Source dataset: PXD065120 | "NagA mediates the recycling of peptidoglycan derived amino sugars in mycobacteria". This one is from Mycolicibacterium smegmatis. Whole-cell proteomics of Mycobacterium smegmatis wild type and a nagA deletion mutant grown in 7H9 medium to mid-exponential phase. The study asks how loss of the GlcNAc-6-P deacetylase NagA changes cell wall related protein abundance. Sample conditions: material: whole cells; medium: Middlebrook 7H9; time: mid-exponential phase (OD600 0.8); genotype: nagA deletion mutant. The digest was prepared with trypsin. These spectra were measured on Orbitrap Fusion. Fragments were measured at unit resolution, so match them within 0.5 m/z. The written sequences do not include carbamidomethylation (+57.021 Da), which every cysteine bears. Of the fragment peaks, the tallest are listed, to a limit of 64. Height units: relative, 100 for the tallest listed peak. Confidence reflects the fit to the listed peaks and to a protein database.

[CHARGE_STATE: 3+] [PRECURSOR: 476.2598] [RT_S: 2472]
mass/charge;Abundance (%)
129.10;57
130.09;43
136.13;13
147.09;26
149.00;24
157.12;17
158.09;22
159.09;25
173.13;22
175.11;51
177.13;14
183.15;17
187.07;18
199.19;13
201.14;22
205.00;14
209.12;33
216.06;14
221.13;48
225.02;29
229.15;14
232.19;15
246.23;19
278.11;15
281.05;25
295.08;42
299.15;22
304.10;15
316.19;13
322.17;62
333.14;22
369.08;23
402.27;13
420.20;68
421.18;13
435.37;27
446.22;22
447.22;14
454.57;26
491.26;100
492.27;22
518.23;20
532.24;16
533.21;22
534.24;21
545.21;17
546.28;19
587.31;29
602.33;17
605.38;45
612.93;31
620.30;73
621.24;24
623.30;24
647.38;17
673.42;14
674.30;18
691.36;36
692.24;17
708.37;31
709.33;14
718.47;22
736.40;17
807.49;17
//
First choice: AHLLTSLAEASSAR - almost certain
Modifications: none | Intensity explained: 46% | Cleavages seen: 10 of 13 | Source protein: Aminotransferase/cysteine desulfurase (MSMEI_6196, I7GAN2) | Organism: Mycolicibacterium smegmatis | Observed mass: 1425.758 Da | Order not fixed by the main ion series: A1-H2, L4-T5, S12-A13
Marked peaks: {"175.11": "y1", "333.14": "y3", "420.20": "y4", "491.26": "y5", "620.30": "y6", "691.36": "y7", "446.22": "y9++", "209.12": "b2", "322.17": "b3", "623.30": "b6", "736.40": "b7", "807.49": "b8", "157.12": "y1-H2O", "158.09": "y1-NH3", "229.15": "y2-NH3", "316.19": "y3-NH3", "602.33": "y6-H2O", "605.38": "b6-H2O", "718.47": "b7-H2O", "246.23": "y2 or y5++", "421.18": "y4 M+1", "492.27": "y5 M+1", "621.24": "y6 M+1", "692.24": "y7 M+1"}